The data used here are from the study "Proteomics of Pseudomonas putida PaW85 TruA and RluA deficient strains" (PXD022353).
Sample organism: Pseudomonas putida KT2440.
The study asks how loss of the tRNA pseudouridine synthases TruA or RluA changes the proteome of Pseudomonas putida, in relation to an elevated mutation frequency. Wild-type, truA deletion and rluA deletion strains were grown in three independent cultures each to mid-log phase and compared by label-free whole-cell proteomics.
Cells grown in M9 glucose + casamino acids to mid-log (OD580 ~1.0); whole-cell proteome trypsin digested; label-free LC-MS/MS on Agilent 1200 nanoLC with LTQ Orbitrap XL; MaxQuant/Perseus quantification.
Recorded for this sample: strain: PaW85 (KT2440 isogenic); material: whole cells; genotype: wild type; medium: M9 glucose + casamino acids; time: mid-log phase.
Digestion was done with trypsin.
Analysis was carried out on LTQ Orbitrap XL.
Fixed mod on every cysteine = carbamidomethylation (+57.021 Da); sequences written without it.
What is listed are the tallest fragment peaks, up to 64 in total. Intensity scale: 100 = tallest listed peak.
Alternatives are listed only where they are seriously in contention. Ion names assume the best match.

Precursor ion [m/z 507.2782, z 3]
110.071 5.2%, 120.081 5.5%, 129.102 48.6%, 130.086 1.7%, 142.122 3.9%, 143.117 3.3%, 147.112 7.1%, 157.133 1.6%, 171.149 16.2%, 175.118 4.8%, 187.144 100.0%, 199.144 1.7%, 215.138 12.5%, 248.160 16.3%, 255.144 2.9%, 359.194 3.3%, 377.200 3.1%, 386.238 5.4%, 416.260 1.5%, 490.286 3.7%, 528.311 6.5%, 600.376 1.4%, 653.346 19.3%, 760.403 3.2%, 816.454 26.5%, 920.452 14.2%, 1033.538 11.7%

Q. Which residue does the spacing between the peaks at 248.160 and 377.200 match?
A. With a residue mass of 129.043, glutamate (E) matches the gap of 129.040.

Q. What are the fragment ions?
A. {"y1": 147.112, "y2": 248.160, "y3": 377.200, "y4": 490.286, "y8": 920.452, "y9": 1033.538, "y12^2": 653.346, "b2": 215.138, "b4": 359.194, "y1-18": 129.102, "y1-17": 130.086, "a2": 187.144, "IGSK internal": 386.238}

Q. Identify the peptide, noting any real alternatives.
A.
* TIGSKIDDSLIETK (strong, 95%)
* TLGSKIDDSLIETK (very weak, 5%)

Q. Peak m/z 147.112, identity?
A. The ion at m/z 147.112 is y1, corresponding to the last residue (K), charge 1+.

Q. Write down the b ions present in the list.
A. b2 and b4.

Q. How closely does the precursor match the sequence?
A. Error -0.9 ppm vs. calculated m/z 507.2786.